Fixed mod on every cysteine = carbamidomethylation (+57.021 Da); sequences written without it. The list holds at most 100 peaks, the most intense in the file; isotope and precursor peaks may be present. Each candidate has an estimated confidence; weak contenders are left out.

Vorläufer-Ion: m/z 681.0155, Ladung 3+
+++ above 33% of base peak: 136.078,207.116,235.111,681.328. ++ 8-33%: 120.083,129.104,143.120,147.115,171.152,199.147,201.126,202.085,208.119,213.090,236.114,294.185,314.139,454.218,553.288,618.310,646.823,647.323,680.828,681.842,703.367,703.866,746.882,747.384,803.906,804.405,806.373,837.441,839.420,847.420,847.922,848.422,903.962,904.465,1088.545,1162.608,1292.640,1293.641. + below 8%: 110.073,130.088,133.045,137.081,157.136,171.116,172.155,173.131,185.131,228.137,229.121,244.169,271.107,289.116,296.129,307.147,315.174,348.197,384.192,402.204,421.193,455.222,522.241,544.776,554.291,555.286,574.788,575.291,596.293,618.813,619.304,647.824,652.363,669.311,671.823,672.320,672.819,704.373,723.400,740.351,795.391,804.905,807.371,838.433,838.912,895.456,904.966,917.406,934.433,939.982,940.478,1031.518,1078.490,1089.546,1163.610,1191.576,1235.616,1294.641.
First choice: YALSNSLGFGGHNAVVCFK
Confidence: near certain
Also possible: -
Modified residues: only the fixed ones | Formula: C92H137N25O26S | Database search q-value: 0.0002 | Order taken from the database: Y1-A2, G11-H12
Interpreted peaks:
- 110.073: imm. H
- 120.083: imm. F
- 129.104: y1-18
- 130.088: y1-17
- 133.045: imm. C(cam)
- 136.078: imm. Y
- 137.081: imm. Y iso1
- 143.120: int LG-28
- 147.115: y1
- 157.136: int AL-28
- 171.116: int LG
- 171.152: int VV-28
- 172.155: int VV-28 iso1
- 173.131: int LS-28
- 185.131: int AL
- 199.147: int VV
- 201.126: int LS
- 202.085: int SN
- 207.116: a2
- 208.119: a2 iso1
- 235.111: b2
- 236.114: b2 iso1
- 271.107: int SNS-18
- 289.116: int SNS
- 294.185: y2
- 348.197: b3
- 402.204: int LSNS
- 454.218: y3
- 455.222: y3 iso1
- 544.776: y10^2+
- 553.288: y4
- 554.291: y4 iso1
- 618.310: y11^2+
- 618.813: y11^2+ iso1
- 646.823: y12^2+
- 647.323: y12^2+ iso1
- 647.824: y12^2+ iso2
- 652.363: y5
- 703.367: y13^2+
- 703.866: y13^2+ iso1
- 704.373: y13^2+ iso2
- 723.400: y6
- 746.882: y14^2+
- 747.384: y14^2+ iso1
- 795.391: y15-17^2+
- 803.906: y15^2+
- 804.405: y15^2+ iso1
- 804.905: y15^2+ iso2
- 837.441: y7
- 838.912: y16-17^2+
- 839.420: y16-17^2+ iso1
- 847.420: y16^2+
- 847.922: y16^2+ iso1
- 848.422: y16^2+ iso2
- 895.456: y17-17^2+
- 903.962: y17^2+
- 904.465: y17^2+ iso1
- 904.966: y17^2+ iso2
- 1031.518: y9
- 1088.545: y10
- 1089.546: y10 iso1
- 1235.616: y11
- 1292.640: y12
- 1293.641: y12 iso1
- 1294.641: y12 iso2

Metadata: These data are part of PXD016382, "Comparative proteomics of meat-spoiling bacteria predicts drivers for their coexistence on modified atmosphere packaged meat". Proteolysis: trypsin. How were the spectra acquired? On Q Exactive HF-X, using HCD.